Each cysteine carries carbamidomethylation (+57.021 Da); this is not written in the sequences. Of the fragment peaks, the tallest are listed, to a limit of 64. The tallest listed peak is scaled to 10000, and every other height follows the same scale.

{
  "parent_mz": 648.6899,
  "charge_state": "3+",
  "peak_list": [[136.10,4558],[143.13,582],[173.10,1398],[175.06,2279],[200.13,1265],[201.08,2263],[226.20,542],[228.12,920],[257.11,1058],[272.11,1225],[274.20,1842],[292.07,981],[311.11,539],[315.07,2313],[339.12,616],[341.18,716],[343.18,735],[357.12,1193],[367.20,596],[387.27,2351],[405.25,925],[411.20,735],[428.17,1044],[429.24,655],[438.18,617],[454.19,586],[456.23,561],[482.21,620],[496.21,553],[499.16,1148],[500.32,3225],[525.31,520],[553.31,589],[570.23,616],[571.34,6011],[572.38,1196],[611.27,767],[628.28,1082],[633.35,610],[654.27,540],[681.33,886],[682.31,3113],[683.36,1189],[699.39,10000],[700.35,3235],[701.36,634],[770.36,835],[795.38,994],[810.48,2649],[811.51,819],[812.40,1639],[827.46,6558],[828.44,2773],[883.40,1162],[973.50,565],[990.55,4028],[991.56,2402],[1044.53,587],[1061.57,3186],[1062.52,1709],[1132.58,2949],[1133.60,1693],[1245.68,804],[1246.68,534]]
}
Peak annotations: 175.06 y1 +R, 274.20 y2 +V, 387.27 y3 +L, 500.32 y4 +L, 571.34 y5 +A, 699.39 y6 +Q, 827.46 y7 +Q, 990.55 y8 +Y, 1061.57 y9 +A, 1132.58 y10 +A, 1245.68 y11 +I, 201.08 b2 +AE, 315.07 b3 +N, 428.17 b4 +I, 628.28 b6 +EA, 812.40 b8 +AI, 883.40 b9 +A, 257.11 y2-NH3, 553.31 y5-H2O, 810.48 y7-NH3, 973.50 y8-NH3, 1044.53 y9-NH3, 411.20 b4-NH3, 611.27 b6-NH3, 682.31 b7-NH3, 795.38 b8-NH3, 770.36 b15-H2O++, 173.10 a2, 681.33 b7-H2O or y6-H2O, 136.10 Imm-Y, 572.38 y5 isotope, 683.36 b7-NH3 isotope, 700.35 y6 isotope, 811.51 y7-NH3 isotope, 828.44 y7 isotope, 991.56 y8 isotope, 1062.52 y9 isotope, 1133.60 y10 isotope, 1246.68 y11 isotope
Interpretation: AENIEAAIAAYQQALLVR (secure, 99%)
Modifications: none
Elemental formula: C86H142N24O27
Monoisotopic mass: 1943.0476 Da
Intensity explained: 82%
Backbone bonds with an ion: 15 of 17

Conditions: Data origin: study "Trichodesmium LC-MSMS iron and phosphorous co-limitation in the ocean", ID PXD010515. The specimen is from Trichodesmium erythraeum IMS101. Experimental condition: strain: IMS101. Enzymatic digestion was performed using trypsin. Recorded on Orbitrap Fusion. Fragments were measured at unit resolution, so match them within 0.5 m/z.